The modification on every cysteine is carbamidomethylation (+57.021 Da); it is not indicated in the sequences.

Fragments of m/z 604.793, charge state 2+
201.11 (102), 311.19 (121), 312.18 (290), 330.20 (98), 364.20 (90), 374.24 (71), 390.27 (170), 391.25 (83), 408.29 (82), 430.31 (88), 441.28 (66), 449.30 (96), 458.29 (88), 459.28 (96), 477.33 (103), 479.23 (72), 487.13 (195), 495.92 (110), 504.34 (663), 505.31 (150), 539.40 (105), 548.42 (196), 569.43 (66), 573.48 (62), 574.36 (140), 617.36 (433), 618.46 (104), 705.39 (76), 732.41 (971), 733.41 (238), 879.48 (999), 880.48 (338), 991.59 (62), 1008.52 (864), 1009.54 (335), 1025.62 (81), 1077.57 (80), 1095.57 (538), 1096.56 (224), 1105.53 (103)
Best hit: ISEFDLNNEK
Probability: 99%
Modified residues: none | Chemical formula: C52H81N13O20 | Cleavages seen: 7 of 9 | From protein: Acyl carrier protein phosphodiesterase (acpD, Q600K2) | Location: 37-46 | Neutral mass: 1207.571 Da
Peak identities: 390.27 -> y(3) +NEK, 504.34 -> y(4) +N, 617.36 -> y(5) +L, 732.41 -> y(6) +D, 879.48 -> y(7) +F, 1008.52 -> y(8) +E, 1095.57 -> y(9) +S, 548.42 -> y(9)^2, 201.11 -> b(2) +IS, 330.20 -> b(3) +E, 477.33 -> b(4) +F, 705.39 -> b(6) +DL, 991.59 -> y(8)-17, 495.92 -> y(8)-18^2, 1077.57 -> y(9)-18, 539.40 -> y(9)-18^2, 312.18 -> b(3)-18, 459.28 -> b(4)-18, 574.36 -> b(5)-18, 449.30 -> a(4), 505.31 -> y(4) 13C, 618.46 -> y(5) 13C, 733.41 -> y(6) 13C, 880.48 -> y(7) 13C, 1009.54 -> y(8) 13C, 1096.56 -> y(9) 13C

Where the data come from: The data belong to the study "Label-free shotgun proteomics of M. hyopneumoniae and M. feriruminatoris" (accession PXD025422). The study's record names Mesomycoplasma hyopneumoniae 232 and Mycoplasma feriruminatoris. Experimental condition: strain: 232; material: cells; medium: Hayflick medium without glucose with 0.5% sodium pyruvate; time: 48 h growth. Protein cleavage by trypsin. Instrument: LTQ Orbitrap Velos (fragmentation by CID). Fragment m/z values are accurate only to about 0.5.